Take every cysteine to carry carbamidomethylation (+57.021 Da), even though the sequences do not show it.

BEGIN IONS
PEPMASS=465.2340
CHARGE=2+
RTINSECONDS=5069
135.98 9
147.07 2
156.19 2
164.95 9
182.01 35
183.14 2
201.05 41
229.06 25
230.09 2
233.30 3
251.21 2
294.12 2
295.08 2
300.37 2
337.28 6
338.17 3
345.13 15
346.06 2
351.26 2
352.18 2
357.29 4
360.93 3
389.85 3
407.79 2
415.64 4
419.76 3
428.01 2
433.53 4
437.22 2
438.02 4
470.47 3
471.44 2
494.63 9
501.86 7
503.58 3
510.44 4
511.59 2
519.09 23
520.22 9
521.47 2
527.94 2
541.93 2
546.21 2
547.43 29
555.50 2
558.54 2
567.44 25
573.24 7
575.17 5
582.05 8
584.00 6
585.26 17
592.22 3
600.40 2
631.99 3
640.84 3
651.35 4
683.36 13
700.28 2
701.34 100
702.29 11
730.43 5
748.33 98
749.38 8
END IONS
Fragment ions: 135.98 imm(Y) | 182.01 y1 | 201.05 a2 | 229.06 b2 | 345.13 y2 | 357.29 b3 | 573.24 y4 | 585.26 b5 | 683.36 y5-H2O | 701.34 y5 | 702.29 y5 iso1 | 748.33 b6 | 749.38 b6 iso1
Ranking:
  DIKLDYY, probability 99%
PTMs: none; Elemental formula: C44H64N8O14; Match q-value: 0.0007; Species: Schizosaccharomyces pombe; Stretches of unproven order: D1-I2, L4-D5

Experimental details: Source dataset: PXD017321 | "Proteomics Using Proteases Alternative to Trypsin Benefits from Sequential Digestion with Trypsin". Species of origin: Schizosaccharomyces pombe OY26. The sample: strain: oy26; material: whole cell lysate; extract: in-gel digest with AspN. The sample was digested using Asp-N. Fragmentation by CID; spectra measured on LTQ Orbitrap Elite. Low-resolution MS/MS; allow 0.5 m/z on fragment masses.